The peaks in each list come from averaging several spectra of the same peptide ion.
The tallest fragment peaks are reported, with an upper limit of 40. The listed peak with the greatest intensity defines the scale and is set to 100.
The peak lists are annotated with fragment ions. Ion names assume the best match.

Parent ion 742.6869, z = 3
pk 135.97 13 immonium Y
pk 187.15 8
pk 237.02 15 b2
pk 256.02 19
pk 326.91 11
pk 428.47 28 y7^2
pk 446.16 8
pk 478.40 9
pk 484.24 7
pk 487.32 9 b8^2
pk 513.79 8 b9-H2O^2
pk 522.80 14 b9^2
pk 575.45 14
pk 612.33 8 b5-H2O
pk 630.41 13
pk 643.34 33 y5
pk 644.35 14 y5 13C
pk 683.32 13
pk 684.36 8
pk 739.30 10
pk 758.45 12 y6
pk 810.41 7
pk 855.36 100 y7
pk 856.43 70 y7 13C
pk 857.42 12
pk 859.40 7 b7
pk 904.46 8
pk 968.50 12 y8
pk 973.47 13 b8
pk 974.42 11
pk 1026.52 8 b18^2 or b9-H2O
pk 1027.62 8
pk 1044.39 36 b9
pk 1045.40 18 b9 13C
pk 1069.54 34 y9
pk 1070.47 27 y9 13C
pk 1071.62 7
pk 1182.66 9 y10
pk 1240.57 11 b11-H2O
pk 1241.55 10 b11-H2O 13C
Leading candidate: VHTEYNN(+0.98)NALTLPDYFTGR, probability 55%; VHTEYN(+0.98)NNALTLPDYFTGR, probability 35%
The peaks do not settle the modification site.
From protein: Sodium/proline symporter (putP, P07117); Location: 99-117; Taxon: Escherichia coli

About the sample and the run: The sample under study is from Escherichia coli. Fragmentation: HCD. Expect fragment mass errors of up to 0.5 m/z.